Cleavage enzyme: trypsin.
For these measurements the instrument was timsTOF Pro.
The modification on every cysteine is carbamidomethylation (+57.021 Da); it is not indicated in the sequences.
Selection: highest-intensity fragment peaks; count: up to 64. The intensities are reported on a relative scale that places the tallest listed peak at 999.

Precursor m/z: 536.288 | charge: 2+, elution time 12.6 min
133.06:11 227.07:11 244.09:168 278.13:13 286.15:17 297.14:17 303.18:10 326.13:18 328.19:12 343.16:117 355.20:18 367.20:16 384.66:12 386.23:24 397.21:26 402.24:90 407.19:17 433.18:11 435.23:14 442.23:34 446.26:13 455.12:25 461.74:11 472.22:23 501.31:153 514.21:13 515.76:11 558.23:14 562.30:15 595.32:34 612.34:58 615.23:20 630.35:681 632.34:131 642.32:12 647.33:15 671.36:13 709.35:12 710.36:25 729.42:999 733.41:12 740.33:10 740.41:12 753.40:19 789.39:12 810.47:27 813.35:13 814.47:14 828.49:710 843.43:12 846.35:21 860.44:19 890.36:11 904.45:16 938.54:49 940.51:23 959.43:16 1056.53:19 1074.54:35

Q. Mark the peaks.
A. y2 +QR at 303.18; y3 +V at 402.24; y4 +V at 501.31; y5 +E at 630.35; y6 +V at 729.42; y7 +V at 828.49; b2 +DQ at 244.09; b3 +V at 343.16; b4 +V at 442.23; y2-NH3 at 286.15; y5-H2O at 612.34; y7-H2O at 810.47; y8-H2O at 938.54; b2-NH3 at 227.07; b3-NH3 at 326.13

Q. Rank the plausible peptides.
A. DQVVEVVQR (confidence 0.99)

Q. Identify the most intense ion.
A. For m/z 729.42, the assignment is y6: the last 6 residues (VEVVQR), charge 1+.

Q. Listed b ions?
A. b2, b3 and b4.

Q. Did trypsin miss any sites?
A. Missed cleavages: none.